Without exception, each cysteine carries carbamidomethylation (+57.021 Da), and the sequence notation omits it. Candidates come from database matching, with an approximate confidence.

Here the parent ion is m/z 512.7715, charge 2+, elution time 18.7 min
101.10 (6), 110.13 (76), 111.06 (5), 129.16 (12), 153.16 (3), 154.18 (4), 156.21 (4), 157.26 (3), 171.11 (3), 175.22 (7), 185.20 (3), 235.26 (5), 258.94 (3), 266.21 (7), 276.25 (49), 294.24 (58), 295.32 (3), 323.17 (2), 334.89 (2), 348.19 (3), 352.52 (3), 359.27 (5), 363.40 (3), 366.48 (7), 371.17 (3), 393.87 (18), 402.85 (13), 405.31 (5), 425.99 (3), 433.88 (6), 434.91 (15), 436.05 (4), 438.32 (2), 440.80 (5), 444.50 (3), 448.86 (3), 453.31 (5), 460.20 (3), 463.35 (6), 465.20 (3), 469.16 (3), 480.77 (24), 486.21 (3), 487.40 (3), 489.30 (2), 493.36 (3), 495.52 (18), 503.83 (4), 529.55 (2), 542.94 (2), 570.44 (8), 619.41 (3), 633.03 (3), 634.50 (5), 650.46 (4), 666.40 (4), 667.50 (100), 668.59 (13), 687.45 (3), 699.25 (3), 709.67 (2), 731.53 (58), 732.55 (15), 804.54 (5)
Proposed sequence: GVHPM[Oxidation]QALR (near certain, 99%)
Modified residues: oxidation on M5
Formula: C43H73N15O12S
Explained intensity: 47%
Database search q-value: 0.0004
Measured neutral mass: 1023.528 Da
Order not fixed by the main ion series: G1-V2, M5-Q6, A7-L8
Marked peaks:
| m/z | ion |
|---|---|
| 175.22 | y1 |
| 359.27 | y3 |
| 634.50 | y5 |
| 731.53 | y6 |
| 434.91 | y7^2+ |
| 294.24 | b3 |
| 666.40 | b6 |
| 276.25 | b3-H2O |
| 129.16 | a2 |
| 266.21 | a3 |
| 110.13 | immonium H |
| 732.55 | y6 M+1 |

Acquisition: Cleaved with trypsin. The experiment used HCD for fragmentation. The fragment scans are low resolution (about ±0.5 m/z).